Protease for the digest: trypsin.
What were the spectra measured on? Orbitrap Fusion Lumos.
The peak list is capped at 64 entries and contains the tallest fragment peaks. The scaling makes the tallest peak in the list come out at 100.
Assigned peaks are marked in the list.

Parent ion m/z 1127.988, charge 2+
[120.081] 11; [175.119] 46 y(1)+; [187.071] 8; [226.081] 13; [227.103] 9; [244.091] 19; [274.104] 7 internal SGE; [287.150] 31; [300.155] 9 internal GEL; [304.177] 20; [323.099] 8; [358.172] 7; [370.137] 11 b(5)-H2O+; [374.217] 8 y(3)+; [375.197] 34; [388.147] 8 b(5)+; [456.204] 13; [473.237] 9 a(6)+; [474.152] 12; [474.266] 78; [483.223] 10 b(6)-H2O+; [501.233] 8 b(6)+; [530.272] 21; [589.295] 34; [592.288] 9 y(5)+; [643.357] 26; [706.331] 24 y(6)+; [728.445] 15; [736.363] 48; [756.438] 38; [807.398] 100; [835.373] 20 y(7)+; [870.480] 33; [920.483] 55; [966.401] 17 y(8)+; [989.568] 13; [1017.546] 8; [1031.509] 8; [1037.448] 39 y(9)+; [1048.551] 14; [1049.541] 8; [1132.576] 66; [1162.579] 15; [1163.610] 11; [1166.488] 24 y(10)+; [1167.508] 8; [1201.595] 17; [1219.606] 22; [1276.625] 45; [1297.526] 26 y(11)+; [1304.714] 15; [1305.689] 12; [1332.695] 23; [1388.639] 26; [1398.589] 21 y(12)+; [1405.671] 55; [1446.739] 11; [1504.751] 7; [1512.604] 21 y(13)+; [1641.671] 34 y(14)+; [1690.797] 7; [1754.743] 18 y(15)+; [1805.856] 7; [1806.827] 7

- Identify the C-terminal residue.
  Arginine, written R.

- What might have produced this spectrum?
  GGSGELLENTMEAMENSMAQR - 99%
Further peaks fit a co-eluting peptide: FRPELINFDSLNEDDAVENNQLAFDVAER (3+), giving b(2)+ 304.177, y(3)+ 375.197, y(4)+ 474.266, b(4)+ 530.272, y(5)+ 589.295, b(5)+ 643.357, y(6)+ 736.363, b(6)+ 756.438, y(7)+ 807.398, b(7)+ 870.480, y(8)+ 920.483, b(8)+ 1017.546, b(9)+ 1132.576, y(10)+ 1162.579, b(10)+ 1219.606, y(11)+ 1276.625, b(11)+ 1332.695, y(12)+ 1405.671, b(12)+ 1446.739, y(15)+ 1690.797